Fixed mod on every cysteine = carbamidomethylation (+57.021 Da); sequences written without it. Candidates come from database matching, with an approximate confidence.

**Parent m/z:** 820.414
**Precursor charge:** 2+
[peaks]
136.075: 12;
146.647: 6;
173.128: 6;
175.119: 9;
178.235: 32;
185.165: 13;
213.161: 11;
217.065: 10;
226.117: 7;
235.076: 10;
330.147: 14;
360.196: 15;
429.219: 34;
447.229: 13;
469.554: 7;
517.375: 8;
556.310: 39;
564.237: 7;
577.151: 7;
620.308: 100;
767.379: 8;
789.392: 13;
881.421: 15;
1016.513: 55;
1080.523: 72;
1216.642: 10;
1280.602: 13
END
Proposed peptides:
1. VLM[+15.9949]SIAQNFPM[+15.9949]QTK (prob. 99%)
Formula: C71H118N18O22S2; Calculated mass: 1638.8110 Da; Backbone bonds with an ion: 7 of 13; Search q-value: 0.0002; Protein match: UDP-glucose:glycoprotein glucosyltransferase (LOC113492729, A0A7E5VCZ8); Residues: 350-363; Neutral mass: 1638.813 Da
Fragment annotation: 620.308 [y5]; 767.379 [y6 +F]; 881.421 [y7 +N]; 1080.523 [y9 +AQ]; 213.161 [b2 +VL]; 360.196 [b3 +M[+15.9949]]; 447.229 [b4 +S]; 556.310 [y5-CH4SO]; 1016.513 [y9-CH4SO]; 1216.642 [y11-CH4SO]; 429.219 [b4-H2O]; 185.165 [a2]; 217.065 [int(M[+15.9949]S-H2O)]; 235.076 [int(M[+15.9949]S)]

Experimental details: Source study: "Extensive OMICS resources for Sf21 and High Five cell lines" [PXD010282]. The study's record names Spodoptera frugiperda and Trichoplusia ni. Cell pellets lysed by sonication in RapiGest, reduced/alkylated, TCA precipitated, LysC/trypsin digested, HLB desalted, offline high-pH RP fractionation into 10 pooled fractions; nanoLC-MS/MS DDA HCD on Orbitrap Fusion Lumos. Sample details: strain: High Five; material: cells; extract: tryptic peptides, high pH reversed-phase prefractionated; method: MaxQuant Andromeda peak list, HCD FTMS. Digestion of the proteins employed trypsin. The software merged each recognised isotope cluster into one peak at charge 1.